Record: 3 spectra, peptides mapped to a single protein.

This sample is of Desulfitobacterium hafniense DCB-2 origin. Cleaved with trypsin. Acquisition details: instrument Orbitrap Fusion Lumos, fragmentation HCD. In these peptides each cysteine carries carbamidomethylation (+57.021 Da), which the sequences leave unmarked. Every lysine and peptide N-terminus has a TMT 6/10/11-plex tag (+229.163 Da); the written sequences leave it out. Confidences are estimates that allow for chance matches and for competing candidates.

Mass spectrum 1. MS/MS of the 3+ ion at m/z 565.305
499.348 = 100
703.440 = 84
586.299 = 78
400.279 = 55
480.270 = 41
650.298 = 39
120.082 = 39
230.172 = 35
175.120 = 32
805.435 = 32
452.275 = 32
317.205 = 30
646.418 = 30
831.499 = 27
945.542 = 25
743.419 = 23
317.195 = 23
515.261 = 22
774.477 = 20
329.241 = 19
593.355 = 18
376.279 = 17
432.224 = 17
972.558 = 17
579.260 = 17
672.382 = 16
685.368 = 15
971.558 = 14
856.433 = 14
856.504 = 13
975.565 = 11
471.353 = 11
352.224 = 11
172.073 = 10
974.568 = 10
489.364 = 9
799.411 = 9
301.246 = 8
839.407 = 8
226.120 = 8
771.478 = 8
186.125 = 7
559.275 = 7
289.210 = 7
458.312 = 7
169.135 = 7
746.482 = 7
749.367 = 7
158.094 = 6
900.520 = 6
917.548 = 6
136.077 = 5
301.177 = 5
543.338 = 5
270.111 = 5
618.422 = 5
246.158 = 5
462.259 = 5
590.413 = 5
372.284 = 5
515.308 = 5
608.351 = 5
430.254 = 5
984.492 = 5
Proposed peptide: VAVFGAGNVAM[+15.9949]DAAR
Probability: 0.99
Identified fragments:
120.082 → immonium F
158.094 → y1-NH3
172.073 → internal GN
175.120 → y1
230.172 → tag ion
246.158 → y2
301.246 → a1
317.195 → y3
329.241 → b1
372.284 → a2
400.279 → b2
432.224 → y4
471.353 → a3
499.348 → b3
515.261 → y5-CH4SO
579.260 → y5
586.299 → y6-CH4SO
618.422 → a4
646.418 → b4
650.298 → y6
685.368 → y7-CH4SO
703.440 → b5
746.482 → a6
749.367 → y7
774.477 → b6
799.411 → y8-CH4SO
831.499 → b7
856.433 → y9-CH4SO
917.548 → a8
945.542 → b8
984.492 → y11-CH4SO

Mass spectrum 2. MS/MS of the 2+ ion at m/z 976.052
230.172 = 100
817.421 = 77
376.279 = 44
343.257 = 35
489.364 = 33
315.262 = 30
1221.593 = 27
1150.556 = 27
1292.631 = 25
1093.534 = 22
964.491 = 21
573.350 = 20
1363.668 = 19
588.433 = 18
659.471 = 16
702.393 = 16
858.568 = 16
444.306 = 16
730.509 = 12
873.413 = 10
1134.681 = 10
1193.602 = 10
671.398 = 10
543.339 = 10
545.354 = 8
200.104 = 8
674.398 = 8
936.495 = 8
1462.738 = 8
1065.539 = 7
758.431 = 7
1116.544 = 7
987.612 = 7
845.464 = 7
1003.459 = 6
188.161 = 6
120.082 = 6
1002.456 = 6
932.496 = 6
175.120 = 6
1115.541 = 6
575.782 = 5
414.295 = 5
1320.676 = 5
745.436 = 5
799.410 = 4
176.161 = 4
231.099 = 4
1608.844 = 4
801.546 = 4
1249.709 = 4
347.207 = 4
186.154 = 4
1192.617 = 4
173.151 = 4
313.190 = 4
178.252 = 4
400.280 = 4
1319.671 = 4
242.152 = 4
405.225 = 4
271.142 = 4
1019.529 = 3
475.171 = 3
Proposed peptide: ITEEDFEGAAAVIK
Probability: 0.99
Identified fragments:
120.082 → immonium F
200.104 → internal GAA
230.172 → tag ion
231.099 → internal TE
242.152 → internal AAV
271.142 → internal GAAA
313.190 → internal AAAV
315.262 → a1
343.257 → b1
376.279 → y1
444.306 → b2
475.171 → internal TEED
489.364 → y2
545.354 → a3
573.350 → b3
588.433 → y3
659.471 → y4
674.398 → a4
702.393 → b4
730.509 → y5
799.410 → b5-H2O
801.546 → y6
817.421 → b5
858.568 → y7
936.495 → a6
964.491 → b6
987.612 → y8
1065.539 → a7
1093.534 → b7
1134.681 → y9
1150.556 → b8
1193.602 → a9
1221.593 → b9
1249.709 → y10
1292.631 → b10
1363.668 → b11
1462.738 → b12
1608.844 → y13
Further peaks fit a co-eluting peptide: LAEQSSSSTAQIAQLIEGM[+15.9949]QEETAR, charge 3, m/z 975.16; its peaks: y1 175.120, y3 347.207, b2 414.295, b3 543.339, b4 671.398, b5 758.431, b6 845.464, b7 932.496, b8 1019.529, b11 1319.671

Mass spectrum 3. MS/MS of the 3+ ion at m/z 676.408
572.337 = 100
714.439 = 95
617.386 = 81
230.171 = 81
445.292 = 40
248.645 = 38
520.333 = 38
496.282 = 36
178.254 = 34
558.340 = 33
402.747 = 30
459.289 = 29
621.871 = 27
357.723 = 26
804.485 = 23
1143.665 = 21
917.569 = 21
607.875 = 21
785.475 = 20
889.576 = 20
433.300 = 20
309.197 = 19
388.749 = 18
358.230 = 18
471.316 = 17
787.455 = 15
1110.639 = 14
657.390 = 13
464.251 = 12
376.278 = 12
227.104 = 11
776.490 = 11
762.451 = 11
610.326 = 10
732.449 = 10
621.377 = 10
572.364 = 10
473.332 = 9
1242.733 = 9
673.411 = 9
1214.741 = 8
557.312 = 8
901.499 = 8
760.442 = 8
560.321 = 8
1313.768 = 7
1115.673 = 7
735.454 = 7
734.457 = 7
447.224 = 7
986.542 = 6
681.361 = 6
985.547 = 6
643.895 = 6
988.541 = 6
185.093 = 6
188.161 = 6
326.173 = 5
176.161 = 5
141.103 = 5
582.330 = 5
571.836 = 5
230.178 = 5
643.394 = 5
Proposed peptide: GCKIPEVAPPSGK
Probability: 0.99
Identified fragments:
185.093 → internal PS
227.104 → internal PE
230.171 → tag ion
309.197 → y4 2+
326.173 → internal PEV
357.723 → y5 2+
376.278 → y1
402.747 → b3 2+
433.300 → y2
447.224 → b2
459.289 → b4 2+
520.333 → y3
572.337 → b6 2+
617.386 → y4
621.871 → b7 2+
657.390 → b8 2+
714.439 → y5
776.490 → a3
785.475 → y6
787.455 → b3-NH3
804.485 → b3
889.576 → a4
917.569 → b4
1110.639 → y9
1115.673 → a6
1143.665 → b6
1214.741 → a7
1242.733 → b7
1313.768 → b8

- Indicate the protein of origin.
  Glutamate synthase (NADPH), homotetrameric (Dhaf_3501, B8FQ58).

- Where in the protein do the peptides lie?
  ITEEDFEGAAAVIK (66-79), GCKIPEVAPPSGK (128-140), VAVFGAGNVAMDAAR (282-296).

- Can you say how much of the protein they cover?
  42 of its 463 residues (9%).